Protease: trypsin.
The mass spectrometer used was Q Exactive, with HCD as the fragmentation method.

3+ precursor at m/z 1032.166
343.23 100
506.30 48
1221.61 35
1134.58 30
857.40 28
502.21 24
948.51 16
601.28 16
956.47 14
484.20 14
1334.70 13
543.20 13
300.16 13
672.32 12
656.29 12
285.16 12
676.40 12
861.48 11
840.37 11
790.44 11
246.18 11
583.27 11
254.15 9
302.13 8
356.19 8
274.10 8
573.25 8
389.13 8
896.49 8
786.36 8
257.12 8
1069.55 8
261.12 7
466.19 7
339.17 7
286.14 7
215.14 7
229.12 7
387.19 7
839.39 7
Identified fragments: 229.12 int(EV); 246.18 y2; 257.12 int(ANA); 261.12 int(YP); 274.10 int(DGT); 285.16 int(VAN); 286.14 int(DVA); 300.16 b3; 302.13 int(VSD); 343.23 y3; 356.19 int(VANA); 387.19 b4; 389.13 int(DGTD); 484.20 b5-H2O; 502.21 b5; 506.30 y4; 583.27 b6-H2O; 601.28 b6; 672.32 b7; 676.40 y6; 786.36 b8; 790.44 y7; 839.39 b9-H2O; 840.37 b9-NH3; 857.40 b9; 861.48 y8; 948.51 y9; 956.47 b10; 1069.55 b11; 1134.58 y11; 1221.61 y12; 1334.70 y13
Candidate: AEVSDVANAVLDGTDATMLSGESANGLYPVK
Confidence in the match: 99%
Molecular formula: C131H212N34O50S
Explained intensity: 88%
Backbone bonds with an ion: 19 of 30
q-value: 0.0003